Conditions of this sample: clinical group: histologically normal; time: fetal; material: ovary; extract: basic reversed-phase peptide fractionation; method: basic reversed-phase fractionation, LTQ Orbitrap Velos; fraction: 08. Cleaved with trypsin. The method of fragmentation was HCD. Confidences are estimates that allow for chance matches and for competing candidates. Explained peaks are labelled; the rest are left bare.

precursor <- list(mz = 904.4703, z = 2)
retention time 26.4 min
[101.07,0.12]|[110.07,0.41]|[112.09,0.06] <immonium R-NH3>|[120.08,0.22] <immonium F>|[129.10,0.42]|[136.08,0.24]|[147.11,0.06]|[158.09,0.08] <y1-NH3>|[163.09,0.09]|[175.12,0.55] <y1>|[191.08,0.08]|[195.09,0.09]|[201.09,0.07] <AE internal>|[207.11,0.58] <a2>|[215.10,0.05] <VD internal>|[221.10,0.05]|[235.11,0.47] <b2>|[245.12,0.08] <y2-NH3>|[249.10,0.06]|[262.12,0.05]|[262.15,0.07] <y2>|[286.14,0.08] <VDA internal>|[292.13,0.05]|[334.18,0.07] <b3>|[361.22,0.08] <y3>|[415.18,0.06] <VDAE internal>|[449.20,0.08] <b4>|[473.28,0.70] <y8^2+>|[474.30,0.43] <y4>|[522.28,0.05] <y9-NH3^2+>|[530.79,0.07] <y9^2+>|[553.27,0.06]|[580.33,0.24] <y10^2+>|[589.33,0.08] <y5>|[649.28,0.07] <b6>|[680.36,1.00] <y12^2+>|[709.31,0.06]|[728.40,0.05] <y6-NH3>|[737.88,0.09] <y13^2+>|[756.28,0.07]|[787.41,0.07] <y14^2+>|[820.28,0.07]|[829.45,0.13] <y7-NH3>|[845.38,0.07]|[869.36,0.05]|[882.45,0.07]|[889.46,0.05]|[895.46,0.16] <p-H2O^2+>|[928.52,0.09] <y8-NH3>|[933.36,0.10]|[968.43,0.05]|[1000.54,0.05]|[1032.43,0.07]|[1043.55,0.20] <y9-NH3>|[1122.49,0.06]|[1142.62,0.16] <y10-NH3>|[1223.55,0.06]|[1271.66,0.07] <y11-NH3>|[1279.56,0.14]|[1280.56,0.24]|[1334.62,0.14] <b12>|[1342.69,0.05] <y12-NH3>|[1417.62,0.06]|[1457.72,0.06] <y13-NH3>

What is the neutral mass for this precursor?
1806.926 Da, found by subtracting 1.00728 from the m/z and multiplying the difference by 2.

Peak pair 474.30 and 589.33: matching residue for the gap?
Taking the difference yields 115.03, in agreement with aspartate (D), residue mass 115.03.

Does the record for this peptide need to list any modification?
No modifications to list.

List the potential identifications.
SFVDAEVDVTRDIVSR
Chance of being right: 99%
Lower-ranked matches: none in contention

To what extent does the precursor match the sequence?
Taking 904.4629 as the calculated m/z, the error equals +8.2 ppm.

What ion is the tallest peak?
The peak at m/z 680.36 belongs to y12^2+, i.e. the last 12 residues (AEVDVTRDIVSR), charge 2+.